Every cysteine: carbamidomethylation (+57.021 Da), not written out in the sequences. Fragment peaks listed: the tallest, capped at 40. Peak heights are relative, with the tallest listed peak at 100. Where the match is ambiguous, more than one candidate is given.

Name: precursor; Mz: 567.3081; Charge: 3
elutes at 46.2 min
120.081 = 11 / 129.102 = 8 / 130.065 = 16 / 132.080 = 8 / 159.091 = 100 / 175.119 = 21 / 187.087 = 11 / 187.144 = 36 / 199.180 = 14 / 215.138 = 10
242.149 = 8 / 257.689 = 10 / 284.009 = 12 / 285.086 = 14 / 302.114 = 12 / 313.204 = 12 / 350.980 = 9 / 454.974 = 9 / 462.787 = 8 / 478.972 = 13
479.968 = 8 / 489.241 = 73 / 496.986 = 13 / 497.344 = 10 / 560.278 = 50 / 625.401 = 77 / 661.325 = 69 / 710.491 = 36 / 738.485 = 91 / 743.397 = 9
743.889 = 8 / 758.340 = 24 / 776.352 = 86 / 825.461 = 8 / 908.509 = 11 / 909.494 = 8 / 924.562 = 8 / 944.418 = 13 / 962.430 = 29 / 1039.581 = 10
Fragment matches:
- y1 +R, 175.12
- y4 +GQE, 489.24
- y5 +A, 560.28
- y6 +T, 661.33
- y7 +D, 776.35
- y8 +W, 962.43
- b7++, 462.79
- y7-H2O, 758.34
- y8-H2O, 944.42
- b2-NH3++, 120.08
- internal LQ, 242.15
- internal WD, 302.11
- imm(W), 159.09
Proposed peptide: RVKLQIWDTAGQER
Est. probability: 0.90
Molecular formula: C74H122N24O22
Calculated mass: 1698.9166 Da
Cleavages seen: 6 of 13
Observed mass: 1698.902 Da
Order taken from the database: R1-I6, G11-E13

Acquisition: Sample species: Homo sapiens. enzyme=trypsin. Tandem mass spectra were obtained by HCD.